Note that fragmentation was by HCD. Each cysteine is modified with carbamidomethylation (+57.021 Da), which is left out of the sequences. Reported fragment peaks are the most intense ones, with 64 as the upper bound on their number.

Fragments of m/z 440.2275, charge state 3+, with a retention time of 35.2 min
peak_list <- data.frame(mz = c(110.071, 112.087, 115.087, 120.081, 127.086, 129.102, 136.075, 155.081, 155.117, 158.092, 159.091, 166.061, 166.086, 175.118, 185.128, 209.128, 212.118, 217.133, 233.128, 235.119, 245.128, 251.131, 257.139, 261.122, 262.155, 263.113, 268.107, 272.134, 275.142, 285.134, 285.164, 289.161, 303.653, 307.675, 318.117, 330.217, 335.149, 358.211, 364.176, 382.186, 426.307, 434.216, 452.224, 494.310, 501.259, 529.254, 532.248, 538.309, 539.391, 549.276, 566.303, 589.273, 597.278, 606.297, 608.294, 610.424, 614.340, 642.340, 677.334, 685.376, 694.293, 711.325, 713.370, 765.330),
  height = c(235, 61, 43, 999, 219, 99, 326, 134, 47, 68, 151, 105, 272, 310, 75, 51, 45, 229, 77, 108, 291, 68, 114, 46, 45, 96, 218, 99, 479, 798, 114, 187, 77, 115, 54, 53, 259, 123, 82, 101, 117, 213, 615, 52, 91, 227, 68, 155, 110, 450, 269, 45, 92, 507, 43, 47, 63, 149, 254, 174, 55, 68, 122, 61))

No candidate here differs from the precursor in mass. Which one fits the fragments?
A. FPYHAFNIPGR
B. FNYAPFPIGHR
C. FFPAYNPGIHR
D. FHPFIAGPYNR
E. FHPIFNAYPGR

Option: D; peptide: FHPFIAGPYNR. Count the b and y ions that match: 3 for A, 1 for B, 1 for C, 13 for D and 5 for E.

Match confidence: secure, 99%
Assignments:
ion	m/z
immonium H	110.071
immonium R-17	112.087
immonium F	120.081
internal GP-28	127.086
immonium Y	136.075
internal GP	155.081
y1-17	158.092
y1	175.118
internal IA	185.128
internal PF-28	217.133
internal PY-28	233.128
internal HP	235.119
internal PF	245.128
a2	257.139
internal PY	261.122
y2-17	272.134
y4^2+	275.142
b2	285.134
y2	289.161
y5^2+	303.653
internal PFI	358.211
b3-18	364.176
b3	382.186
y3-18	434.216
y3	452.224
a4	501.259
b4	529.254
y4-17	532.248
y4	549.276
y5-17	589.273
y5	606.297
a5	614.340
b5	642.340
y6	677.334
a6	685.376
b6	713.370